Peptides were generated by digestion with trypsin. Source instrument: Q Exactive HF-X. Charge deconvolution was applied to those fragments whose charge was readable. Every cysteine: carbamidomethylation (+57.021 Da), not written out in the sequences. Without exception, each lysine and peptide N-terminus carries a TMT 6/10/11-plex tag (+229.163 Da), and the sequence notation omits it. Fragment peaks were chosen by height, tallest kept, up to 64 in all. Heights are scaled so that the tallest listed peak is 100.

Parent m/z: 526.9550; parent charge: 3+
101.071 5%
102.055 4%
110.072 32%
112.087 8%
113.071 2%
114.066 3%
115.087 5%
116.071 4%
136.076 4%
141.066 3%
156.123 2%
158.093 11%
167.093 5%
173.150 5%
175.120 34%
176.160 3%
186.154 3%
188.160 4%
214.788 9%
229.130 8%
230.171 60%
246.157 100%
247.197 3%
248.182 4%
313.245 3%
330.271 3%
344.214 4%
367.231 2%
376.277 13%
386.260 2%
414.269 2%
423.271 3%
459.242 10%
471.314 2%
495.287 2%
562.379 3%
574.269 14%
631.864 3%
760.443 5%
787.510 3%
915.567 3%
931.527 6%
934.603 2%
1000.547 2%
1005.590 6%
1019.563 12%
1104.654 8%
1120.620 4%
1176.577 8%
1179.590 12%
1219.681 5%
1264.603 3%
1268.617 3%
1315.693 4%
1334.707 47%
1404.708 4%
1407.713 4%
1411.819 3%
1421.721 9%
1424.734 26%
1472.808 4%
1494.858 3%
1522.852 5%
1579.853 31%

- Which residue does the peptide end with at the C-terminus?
  Arginine [R].

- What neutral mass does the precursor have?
  Multiplying (m/z − 1.00728) by 3 gives a neutral mass of 1577.843 Da.

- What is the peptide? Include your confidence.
  NDDKSISDAR
Estimated probability: 99%
Lower-ranked matches: none in contention

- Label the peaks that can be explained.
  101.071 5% n/a
102.055 4% n/a
110.072 32% n/a
112.087 8% imm. R-NH3
113.071 2% n/a
114.066 3% n/a
115.087 5% n/a
116.071 4% n/a
136.076 4% n/a
141.066 3% n/a
156.123 2% n/a
158.093 11% y1-NH3
167.093 5% n/a
173.150 5% n/a
175.120 34% y1
176.160 3% n/a
186.154 3% n/a
188.160 4% n/a
214.788 9% n/a
229.130 8% y2-NH3
230.171 60% tag ion
246.157 100% y2
247.197 3% n/a
248.182 4% n/a
313.245 3% n/a
330.271 3% n/a
344.214 4% b1
367.231 2% n/a
376.277 13% n/a
386.260 2% n/a
414.269 2% n/a
423.271 3% n/a
459.242 10% b2
471.314 2% n/a
495.287 2% n/a
562.379 3% n/a
574.269 14% b3
631.864 3% n/a
760.443 5% n/a
787.510 3% n/a
915.567 3% n/a
931.527 6% b4
934.603 2% n/a
1000.547 2% b5-H2O
1005.590 6% y7
1019.563 12% n/a
1104.654 8% n/a
1120.620 4% y8
1176.577 8% n/a
1179.590 12% n/a
1219.681 5% n/a
1264.603 3% n/a
1268.617 3% n/a
1315.693 4% b8-H2O
1334.707 47% n/a
1404.708 4% n/a
1407.713 4% n/a
1411.819 3% n/a
1421.721 9% n/a
1424.734 26% n/a
1472.808 4% n/a
1494.858 3% n/a
1522.852 5% n/a
1579.853 31% n/a

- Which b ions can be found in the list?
  b1, b2, b3 and b4.

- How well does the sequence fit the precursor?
  Error +1.1 ppm vs. calculated m/z 526.9544.

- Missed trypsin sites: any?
  The chain stayed uncut after K4, which makes 1.